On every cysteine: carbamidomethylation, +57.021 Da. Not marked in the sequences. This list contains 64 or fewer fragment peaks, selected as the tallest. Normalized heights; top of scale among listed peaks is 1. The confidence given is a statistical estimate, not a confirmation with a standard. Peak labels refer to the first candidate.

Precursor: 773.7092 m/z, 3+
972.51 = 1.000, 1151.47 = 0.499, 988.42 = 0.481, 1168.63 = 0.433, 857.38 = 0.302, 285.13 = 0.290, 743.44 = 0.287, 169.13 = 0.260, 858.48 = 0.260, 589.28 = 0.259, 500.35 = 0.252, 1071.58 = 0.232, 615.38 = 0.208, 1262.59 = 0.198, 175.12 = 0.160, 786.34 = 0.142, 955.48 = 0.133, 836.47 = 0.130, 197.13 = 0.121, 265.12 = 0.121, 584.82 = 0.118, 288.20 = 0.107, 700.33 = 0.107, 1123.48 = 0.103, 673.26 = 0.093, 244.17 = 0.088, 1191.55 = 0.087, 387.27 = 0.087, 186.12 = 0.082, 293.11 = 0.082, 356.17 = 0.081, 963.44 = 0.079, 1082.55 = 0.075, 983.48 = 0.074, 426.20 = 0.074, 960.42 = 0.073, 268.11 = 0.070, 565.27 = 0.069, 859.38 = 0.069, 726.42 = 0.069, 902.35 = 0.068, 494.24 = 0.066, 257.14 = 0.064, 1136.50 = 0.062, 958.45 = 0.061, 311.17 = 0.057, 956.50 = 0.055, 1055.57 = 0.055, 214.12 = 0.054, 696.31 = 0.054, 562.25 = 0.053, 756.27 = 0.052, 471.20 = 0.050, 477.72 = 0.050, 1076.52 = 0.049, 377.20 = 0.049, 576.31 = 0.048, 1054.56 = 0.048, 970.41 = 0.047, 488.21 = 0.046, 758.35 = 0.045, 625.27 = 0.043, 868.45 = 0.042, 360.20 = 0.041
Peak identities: internal PV-28 169.13; y1 175.12; internal VN-28 186.12; internal PV 197.13; internal VN 214.12; a2 265.12; y2 288.20; b2 293.11; internal PVN 311.17; y3 387.27; internal PVND 426.20; y4 500.35; y10(2+) 584.82; y5 615.38; b6 673.26; y6-17 726.42; y6 743.44; a7 758.35; b7 786.34; b8 857.38; y8-17 955.48; a9 960.42; b9-18 970.41; y8 972.51; b9 988.42; y9-17 1054.56; y9 1071.58; a10 1123.48; b10 1151.47; y10 1168.63
Call: YEAGDHLAMYPVNDQDLVLR
Posterior probability: 99%
Modifications: none; Molecular formula: C102H155N27O33S; Monoisotopic mass: 2318.1001 Da; Precursor mass error: +2.4 ppm; Cleavages seen: 14 of 19; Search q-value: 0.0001; Precursor neutral mass: 2318.106 Da; Order not shown by the fragments: Y1-E2, A3-H6, N13-D14

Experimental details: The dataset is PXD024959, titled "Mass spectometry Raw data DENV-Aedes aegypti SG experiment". Species in the dataset: Aedes aegypti and Dengue virus. DENV2 virions grown in C6/36 cells, sucrose-gradient purified, incubated 1 h at 30 °C with or without salivary gland extract, re-purified, heat inactivated, precipitated, trypsin digested; LC-MS/MS on Orbitrap; Mascot/Scaffold search. Protein cleavage by trypsin.